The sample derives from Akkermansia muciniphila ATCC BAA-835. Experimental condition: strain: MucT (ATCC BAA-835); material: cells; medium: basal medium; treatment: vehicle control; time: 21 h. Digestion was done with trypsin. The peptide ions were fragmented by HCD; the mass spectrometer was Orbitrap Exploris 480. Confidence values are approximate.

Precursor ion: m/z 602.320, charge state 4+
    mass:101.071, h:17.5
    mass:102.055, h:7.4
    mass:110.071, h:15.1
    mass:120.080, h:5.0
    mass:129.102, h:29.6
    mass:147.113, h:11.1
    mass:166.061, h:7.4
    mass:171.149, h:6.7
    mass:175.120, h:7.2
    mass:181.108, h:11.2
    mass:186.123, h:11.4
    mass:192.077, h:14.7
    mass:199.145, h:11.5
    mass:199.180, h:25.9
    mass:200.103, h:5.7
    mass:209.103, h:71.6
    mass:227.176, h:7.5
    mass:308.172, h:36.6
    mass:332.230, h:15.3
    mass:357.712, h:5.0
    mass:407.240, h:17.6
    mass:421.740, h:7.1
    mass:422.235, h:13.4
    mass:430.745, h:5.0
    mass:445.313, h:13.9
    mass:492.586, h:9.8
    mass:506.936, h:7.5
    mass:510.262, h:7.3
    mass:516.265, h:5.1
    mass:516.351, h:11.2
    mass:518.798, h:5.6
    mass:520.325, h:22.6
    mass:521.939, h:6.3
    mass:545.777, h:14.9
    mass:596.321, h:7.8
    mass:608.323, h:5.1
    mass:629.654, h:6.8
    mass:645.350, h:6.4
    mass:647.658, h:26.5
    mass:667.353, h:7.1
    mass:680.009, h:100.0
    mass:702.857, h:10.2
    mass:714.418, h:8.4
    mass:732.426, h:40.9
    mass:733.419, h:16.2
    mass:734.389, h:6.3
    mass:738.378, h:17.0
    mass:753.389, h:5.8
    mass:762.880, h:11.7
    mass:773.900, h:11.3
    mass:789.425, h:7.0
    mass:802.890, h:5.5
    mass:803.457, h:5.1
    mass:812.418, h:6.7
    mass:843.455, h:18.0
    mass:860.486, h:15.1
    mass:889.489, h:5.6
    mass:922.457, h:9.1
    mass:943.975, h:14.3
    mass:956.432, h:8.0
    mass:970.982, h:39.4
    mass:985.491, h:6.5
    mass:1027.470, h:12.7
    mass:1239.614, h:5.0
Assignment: AHVVLPFHKEMDAAQESALGKK
Posterior probability: 99%
Modifications: none
Molecular formula: C107H172N30O31S
Share of listed intensity explained: 58%
Bond coverage: 14 of 21
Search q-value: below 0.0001
Observed mass: 2405.251 Da
Order taken from the database: A1-H2, P6-H8, K9-M11, E16-S17, G20-K21
Peak assignments: 101.071 = Imm-Q, 102.055 = Imm-E, 110.071 = Imm-H, 120.080 = Imm-F, 129.102 = y1-H2O+, 147.113 = y1+, 171.149 = VV-CO internal, 181.108 = a2+, 186.123 = GK internal, 199.145 = VV internal, 200.103 = AQ internal, 209.103 = b2+, 308.172 = b3+, 332.230 = y3+, 357.712 = y7-H2O++, 407.240 = b4+, 421.740 = y8-H2O++, 422.235 = y8-NH3++, 430.745 = y8++, 445.313 = y4+, 492.586 = b13+++, 516.265 = b14+++, 516.351 = y5+, 520.325 = b5+, 629.654 = y17+++, 645.350 = b11++, 667.353 = y18+++, 702.857 = b12++, 714.418 = y7-H2O+, 732.426 = y7+, 738.378 = b13++, 753.389 = y14++, 773.900 = b14++, 843.455 = y8-NH3+, 860.486 = y8+, 943.975 = y17++